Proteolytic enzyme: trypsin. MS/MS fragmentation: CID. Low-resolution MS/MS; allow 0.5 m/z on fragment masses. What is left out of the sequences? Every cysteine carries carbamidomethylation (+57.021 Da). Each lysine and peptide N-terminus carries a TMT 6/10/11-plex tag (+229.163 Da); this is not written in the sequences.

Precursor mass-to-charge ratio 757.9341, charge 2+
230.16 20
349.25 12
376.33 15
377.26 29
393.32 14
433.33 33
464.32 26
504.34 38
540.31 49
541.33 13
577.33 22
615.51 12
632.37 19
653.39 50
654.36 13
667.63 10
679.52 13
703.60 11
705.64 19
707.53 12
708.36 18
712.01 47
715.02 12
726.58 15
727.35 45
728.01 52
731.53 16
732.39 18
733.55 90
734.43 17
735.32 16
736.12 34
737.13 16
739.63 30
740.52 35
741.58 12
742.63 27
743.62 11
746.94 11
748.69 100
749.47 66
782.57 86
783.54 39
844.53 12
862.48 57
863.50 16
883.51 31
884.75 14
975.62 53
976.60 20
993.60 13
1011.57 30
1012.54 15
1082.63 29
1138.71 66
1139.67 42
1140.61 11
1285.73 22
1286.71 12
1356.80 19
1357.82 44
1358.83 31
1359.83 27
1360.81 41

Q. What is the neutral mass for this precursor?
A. Multiplying (m/z − 1.00728) by 2 gives a neutral mass of 1513.854 Da.

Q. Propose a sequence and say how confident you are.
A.
1) FYLETQAGK: 0.99

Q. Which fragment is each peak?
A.
349.25 a1+
376.33 y1+
377.26 b1+
433.33 y2+
504.34 y3+
540.31 b2+
541.33 b2+ 13C
632.37 y4+
653.39 b3+
654.36 b3+ 13C
733.55 y5+
734.43 y5+ 13C
748.69 parent-H2O++
782.57 b4+
783.54 b4+ 13C
844.53 y6-H2O+
862.48 y6+
863.50 y6+ 13C
883.51 b5+
975.62 y7+
976.60 y7+ 13C
993.60 b6-H2O+
1011.57 b6+
1012.54 b6+ 13C
1082.63 b7+
1138.71 y8+

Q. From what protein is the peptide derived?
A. Citron Rho-interacting kinase (CIT, O14578), residues 817 to 825.

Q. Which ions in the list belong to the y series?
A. y1, y2, y3, y4, y5, y6, y7 and y8.